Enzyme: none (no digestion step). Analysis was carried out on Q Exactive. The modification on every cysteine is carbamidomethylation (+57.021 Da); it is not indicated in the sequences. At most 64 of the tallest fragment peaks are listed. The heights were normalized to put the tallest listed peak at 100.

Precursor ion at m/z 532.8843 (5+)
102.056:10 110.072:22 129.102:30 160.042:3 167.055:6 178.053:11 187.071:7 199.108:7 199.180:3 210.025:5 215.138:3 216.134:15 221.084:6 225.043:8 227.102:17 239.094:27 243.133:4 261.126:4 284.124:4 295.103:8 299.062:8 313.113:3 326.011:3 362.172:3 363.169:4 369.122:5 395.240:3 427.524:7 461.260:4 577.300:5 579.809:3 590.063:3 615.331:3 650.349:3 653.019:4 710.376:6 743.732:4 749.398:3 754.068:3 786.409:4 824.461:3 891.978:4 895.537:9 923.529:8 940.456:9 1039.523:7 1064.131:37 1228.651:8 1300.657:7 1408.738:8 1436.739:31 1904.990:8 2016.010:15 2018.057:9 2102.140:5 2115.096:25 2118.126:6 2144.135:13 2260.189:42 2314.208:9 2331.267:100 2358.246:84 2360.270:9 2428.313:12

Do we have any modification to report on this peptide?
Yes, the peptide bears oxidation on M3.

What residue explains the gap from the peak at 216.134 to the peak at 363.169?
A gap of 147.035 fits methionine (M) with oxidation, residue mass 147.035.

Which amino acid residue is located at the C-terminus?
Glycine, written G.

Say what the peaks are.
{"b2": 216.134, "b3": 363.169, "b5": 577.300, "b8": 940.456, "b9": 1039.523, "b12": 1436.739, "b16": 1904.990, "b17": 2018.057, "b19": 2260.189, "b19+++": 754.068, "b21++": 1228.651, "y2-H2O": 187.071, "y3-H2O": 284.124, "b2-NH3": 199.108, "a12": 1408.738, "internal M[Oxidation]LT": 362.172, "immonium E": 102.056, "immonium H": 110.072}

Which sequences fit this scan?
SKM[Oxidation]LTPEHVFIHPGWKLLEVPEG
Reliability: 0.99

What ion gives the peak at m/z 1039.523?
The m/z 1039.523 peak is b9, meaning the first 9 residues (SKMLTPEHV), charge 1+.